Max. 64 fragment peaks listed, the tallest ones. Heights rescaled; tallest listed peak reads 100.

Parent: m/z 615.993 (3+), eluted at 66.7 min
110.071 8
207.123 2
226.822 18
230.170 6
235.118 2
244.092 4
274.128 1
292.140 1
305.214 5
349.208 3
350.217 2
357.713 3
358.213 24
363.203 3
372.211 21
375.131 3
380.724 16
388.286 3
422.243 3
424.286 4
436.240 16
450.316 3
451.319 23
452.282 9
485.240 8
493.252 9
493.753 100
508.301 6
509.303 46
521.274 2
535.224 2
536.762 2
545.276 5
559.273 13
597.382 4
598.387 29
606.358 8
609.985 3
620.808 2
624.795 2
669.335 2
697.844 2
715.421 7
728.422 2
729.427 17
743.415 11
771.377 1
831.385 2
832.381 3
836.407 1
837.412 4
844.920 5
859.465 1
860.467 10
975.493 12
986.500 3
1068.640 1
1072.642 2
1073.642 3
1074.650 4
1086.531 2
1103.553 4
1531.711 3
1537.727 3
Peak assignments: y1 +K[TMTpro] (451.319), y2 +F (598.387), y3 +M (729.427), y4 +M (860.467), y5 +D (975.493), y6 +Q (1103.553), y7++ +H (620.808), y8++ +P (669.335), y9++ +G (697.844), b1 +[TMTpro]-F (452.282), b2 +G (509.303), b3 +P (606.358), b4 +H (743.415), b4++ (372.211), b5++ +Q (436.240), b6 +D (986.500), b6++ (493.753), b7++ +M (559.273), b8++ +M (624.795), y6-NH3 (1086.531), b4-H2O++ (363.203), b6-NH3++ (485.240), a1 (424.286), a4 (715.421), precursor-H2O+++ (609.985), internal-PH-CO (207.123), internal-PH (235.118), internal-QD (244.092), internal-GPH (292.140), internal-QDM (375.131), imm H (110.071), tag ion (305.214)
Peptide: [TMTpro]-FGPHQDMMFK[TMTpro]
ID confidence: 0.99
Modified residues: a TMTpro tag on the N-terminus and a TMTpro tag on K10 | Chemical formula: C72[13C]14H130N16[15N]4O20S2 | Explained intensity: 72% | Measured neutral mass: 1844.957 Da

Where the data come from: Enzymatic digestion was performed using trypsin. The instrument in this experiment was Orbitrap Fusion Lumos.